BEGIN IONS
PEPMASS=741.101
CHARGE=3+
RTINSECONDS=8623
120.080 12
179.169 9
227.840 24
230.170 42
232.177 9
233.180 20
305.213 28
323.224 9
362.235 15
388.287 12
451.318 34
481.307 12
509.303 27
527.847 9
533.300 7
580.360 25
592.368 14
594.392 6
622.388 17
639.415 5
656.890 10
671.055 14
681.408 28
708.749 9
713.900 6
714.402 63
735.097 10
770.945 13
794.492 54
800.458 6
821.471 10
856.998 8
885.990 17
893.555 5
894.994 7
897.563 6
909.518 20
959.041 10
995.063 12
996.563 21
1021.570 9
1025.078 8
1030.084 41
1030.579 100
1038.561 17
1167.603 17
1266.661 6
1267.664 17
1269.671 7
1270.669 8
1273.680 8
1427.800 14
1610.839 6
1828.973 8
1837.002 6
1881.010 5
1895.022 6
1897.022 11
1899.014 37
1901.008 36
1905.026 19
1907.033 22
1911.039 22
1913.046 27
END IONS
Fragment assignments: 451.318 (y1), 580.360 (y2), 681.408 (y3), 794.492 (y4), 909.518 (y5), 1038.561 (y6), 1167.603 (y7), 800.458 (y8++), 856.998 (y9++), 362.235 (b1), 509.303 (b2), 622.388 (b3), 527.847 (b4++), 592.368 (b5++), 656.890 (b6++), 1427.800 (b7), 714.402 (b7++), 770.945 (b8++), 821.471 (b9++), 885.990 (b10++), 481.307 (a2), 594.392 (a3), 735.097 (prec-H2O+++), 120.080 (immonium F), 305.213 (whole tag)
Assignment: (tmtpro)-GFLK(tmtpro)EEDLTEK(tmtpro) (99%)
Mods: a TMTpro tag on the N-terminus, a TMTpro tag on K4 and a TMTpro tag on K11 | Molecular formula: C82[13C]21H168N16[15N]6O30 | Theoretical neutral mass: 2220.2823 Da | Backbone bonds with an ion: 10 of 10 | From protein: Cystathionine beta-synthase (CBS, P35520) | Location: 395-405 | Species: Homo sapiens | Stretches of unproven order: none

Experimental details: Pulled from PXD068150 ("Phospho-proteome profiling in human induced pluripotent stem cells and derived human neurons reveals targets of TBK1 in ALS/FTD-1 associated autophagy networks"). Material from Homo sapiens was analysed. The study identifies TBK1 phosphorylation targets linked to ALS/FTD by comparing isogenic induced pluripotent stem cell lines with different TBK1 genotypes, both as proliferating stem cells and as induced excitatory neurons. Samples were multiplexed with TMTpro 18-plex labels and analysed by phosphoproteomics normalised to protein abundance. Sample details: method: TMTpro 18-plex, Orbitrap HCD MS2. The proteins were cleaved with trypsin. Fragmentation mode: HCD.